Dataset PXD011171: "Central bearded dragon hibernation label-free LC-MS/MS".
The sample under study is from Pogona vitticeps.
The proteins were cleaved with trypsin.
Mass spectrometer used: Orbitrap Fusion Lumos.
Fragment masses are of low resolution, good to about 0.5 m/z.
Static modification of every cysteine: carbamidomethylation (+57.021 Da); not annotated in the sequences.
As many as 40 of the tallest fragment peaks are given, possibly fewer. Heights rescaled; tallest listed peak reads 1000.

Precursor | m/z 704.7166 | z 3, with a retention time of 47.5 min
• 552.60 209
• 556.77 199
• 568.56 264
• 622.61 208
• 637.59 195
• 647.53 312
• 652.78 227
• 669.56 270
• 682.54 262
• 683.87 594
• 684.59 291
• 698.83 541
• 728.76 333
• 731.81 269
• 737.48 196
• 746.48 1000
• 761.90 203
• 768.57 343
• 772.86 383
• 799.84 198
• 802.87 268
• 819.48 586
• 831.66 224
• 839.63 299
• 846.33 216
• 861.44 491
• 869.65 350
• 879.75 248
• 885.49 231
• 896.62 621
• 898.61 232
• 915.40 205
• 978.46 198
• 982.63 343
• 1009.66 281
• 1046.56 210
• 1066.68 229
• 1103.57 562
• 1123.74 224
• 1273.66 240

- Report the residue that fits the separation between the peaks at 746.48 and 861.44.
  Gap: 114.96 | Match: aspartate (D) | Residue mass: 115.03

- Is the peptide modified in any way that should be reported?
  Negative.

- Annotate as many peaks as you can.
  {"y6": 746.48, "y7": 861.44, "y9": 1046.56, "y10": 1103.57, "y10^2": 552.60, "y12": 1273.66, "y12^2": 637.59, "y15^2": 772.86, "y20^2": 978.46, "y20^3": 652.78, "b6": 568.56, "b7": 669.56, "b8": 768.57, "b9": 839.63, "b10": 896.62, "b11": 1009.66, "b12": 1066.68, "b13": 1123.74, "b15^2": 683.87, "b18^2": 846.33, "parent-H2O^3": 698.83}

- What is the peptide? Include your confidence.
  RAGIAVTVAGLGGKDPVQCSR
Probability: 0.99

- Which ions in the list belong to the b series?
  b6, b7, b8, b9, b10, b11, b12, b13, b15 and b18.

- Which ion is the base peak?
  Ion: y6. m/z: 746.48. Corresponds to the last 6 residues (PVQCSR), charge 1+.